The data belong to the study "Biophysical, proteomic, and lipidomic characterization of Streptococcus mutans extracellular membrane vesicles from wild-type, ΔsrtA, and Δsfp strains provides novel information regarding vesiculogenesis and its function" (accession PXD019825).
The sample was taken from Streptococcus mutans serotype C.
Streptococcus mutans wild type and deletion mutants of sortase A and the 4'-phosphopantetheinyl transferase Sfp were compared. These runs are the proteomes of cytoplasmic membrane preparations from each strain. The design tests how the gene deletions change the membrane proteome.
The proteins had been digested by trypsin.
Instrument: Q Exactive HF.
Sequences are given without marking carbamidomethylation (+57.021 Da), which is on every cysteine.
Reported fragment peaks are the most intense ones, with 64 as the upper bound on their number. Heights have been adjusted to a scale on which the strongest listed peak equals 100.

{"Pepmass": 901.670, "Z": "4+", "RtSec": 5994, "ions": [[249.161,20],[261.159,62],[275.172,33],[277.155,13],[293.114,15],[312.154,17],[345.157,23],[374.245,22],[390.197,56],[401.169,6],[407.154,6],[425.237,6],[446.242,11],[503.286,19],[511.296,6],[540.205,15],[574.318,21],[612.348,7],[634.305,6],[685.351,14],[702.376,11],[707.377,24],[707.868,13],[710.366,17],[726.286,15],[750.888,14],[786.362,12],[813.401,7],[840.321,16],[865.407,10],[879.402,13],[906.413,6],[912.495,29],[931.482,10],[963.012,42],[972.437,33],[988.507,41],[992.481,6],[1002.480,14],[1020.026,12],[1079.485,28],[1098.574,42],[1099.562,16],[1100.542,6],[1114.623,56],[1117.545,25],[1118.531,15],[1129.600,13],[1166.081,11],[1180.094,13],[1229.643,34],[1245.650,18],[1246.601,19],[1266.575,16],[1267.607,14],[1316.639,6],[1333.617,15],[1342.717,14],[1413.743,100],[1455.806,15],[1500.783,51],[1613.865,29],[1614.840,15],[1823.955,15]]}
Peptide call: HGESEWNKANLFTGWADVDLSEEGTQQAIDAGK, probability 99%
From protein: 2,3-bisphosphoglycerate-dependent phosphoglycerate mutase (gpmA, P59161)
Position in protein: 9-41
Identified fragments: y3 275.172; internal TGW 345.157; y4 390.197; internal ANLF 446.242; y5 503.286; b5 540.205; y6 574.318; y7-17 685.351; y7 702.376; b6 726.286; b14^2+ 786.362; y8-17 813.401; b7 840.321; b15^2+ 879.402; b16-17^2+ 906.413; y9 931.482; b17^2+ 972.437; y10 988.507; b19^2+ 1079.485; y11 1117.545; y12 1246.601; b11 1266.575; y13 1333.617
Likely interfering peptide: FIIYENPDVLSPAFGTNTLTHNIK, charge 3, m/z 902.13; its peaks: b2 261.159; b3 374.245; y4 511.296; y5 612.348; y11 1245.650; y13 1413.743; y14 1500.783; y15 1613.865